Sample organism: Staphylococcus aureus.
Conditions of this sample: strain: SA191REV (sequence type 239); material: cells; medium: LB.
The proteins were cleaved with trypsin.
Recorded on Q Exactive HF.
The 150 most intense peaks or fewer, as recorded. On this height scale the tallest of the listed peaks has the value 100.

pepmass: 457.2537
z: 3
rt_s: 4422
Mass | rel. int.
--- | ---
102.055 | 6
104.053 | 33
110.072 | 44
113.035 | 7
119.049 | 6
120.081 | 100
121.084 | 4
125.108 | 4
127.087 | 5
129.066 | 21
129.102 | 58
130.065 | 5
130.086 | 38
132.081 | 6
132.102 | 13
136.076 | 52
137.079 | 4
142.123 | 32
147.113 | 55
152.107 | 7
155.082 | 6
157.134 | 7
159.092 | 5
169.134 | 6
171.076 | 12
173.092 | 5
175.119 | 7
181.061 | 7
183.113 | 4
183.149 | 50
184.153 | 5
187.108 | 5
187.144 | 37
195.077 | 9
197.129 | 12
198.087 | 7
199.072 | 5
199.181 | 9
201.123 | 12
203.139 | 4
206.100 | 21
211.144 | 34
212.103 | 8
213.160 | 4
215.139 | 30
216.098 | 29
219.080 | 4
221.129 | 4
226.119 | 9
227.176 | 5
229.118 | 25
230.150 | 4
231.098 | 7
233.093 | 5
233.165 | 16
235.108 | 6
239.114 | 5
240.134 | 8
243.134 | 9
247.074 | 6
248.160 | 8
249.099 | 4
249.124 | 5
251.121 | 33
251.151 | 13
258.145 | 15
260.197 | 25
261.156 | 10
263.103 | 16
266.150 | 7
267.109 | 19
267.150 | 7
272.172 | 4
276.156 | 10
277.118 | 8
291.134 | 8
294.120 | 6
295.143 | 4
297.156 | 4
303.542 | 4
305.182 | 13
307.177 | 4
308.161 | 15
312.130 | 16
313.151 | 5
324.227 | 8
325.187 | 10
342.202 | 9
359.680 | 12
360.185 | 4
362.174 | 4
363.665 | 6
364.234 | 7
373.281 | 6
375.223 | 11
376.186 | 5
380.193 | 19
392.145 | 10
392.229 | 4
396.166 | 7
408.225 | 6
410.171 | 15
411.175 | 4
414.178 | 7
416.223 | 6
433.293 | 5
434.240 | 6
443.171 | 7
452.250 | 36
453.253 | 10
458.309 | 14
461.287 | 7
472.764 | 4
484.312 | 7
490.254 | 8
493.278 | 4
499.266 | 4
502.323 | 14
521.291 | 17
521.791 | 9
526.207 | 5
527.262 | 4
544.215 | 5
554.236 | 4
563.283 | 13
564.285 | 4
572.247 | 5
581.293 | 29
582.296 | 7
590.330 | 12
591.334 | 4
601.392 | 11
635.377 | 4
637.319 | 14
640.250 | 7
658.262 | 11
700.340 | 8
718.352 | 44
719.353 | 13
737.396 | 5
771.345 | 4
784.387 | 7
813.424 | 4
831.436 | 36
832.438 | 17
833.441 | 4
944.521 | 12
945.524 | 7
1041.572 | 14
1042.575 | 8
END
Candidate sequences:
1. ITNPLLHEFGTK - 99%
Calculated monoisotopic mass: 1368.7402 Da
Matched intensity: 45%
Backbone bonds with an ion: 10 of 11
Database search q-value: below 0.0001
Neutral mass: 1368.739 Da
Assignments:
147.113 → y1
248.160 → y2
305.182 → y3
452.250 → y4
581.293 → y5
718.352 → y6
359.680 → y6²⁺
831.436 → y7
416.223 → y7²⁺
944.521 → y8
472.764 → y8²⁺
1041.572 → y9
521.291 → y9²⁺
215.139 → b2
129.102 → y1-H2O
130.086 → y1-NH3
230.150 → y2-H2O
434.240 → y4-H2O
563.283 → y5-H2O
700.340 → y6-H2O
813.424 → y7-H2O
197.129 → b2-H2O
408.225 → b4-H2O
635.377 → b6-NH3
187.144 → a2
313.151 → int(TNP)
324.227 → int(PLL)
325.187 → int(NPL)
364.234 → int(LLH)
380.193 → int(LHE)
396.166 → int(HEF-H2O)
414.178 → int(HEF)
461.287 → int(PLLH)
493.278 → int(LLHE)
527.262 → int(LHEF)
590.330 → int(PLLHE)
737.396 → int(PLLHEF)
102.055 → immonium E
110.072 → immonium H
120.081 → immonium F
121.084 → immonium F iso1
360.185 → y6²⁺ iso1
453.253 → y4 iso1
521.791 → y9²⁺ iso1
564.285 → y5-H2O iso1
582.296 → y5 iso1
591.334 → int(PLLHE) iso1
719.353 → y6 iso1
832.438 → y7 iso1
833.441 → y7 iso2
945.524 → y8 iso1
1042.575 → y9 iso1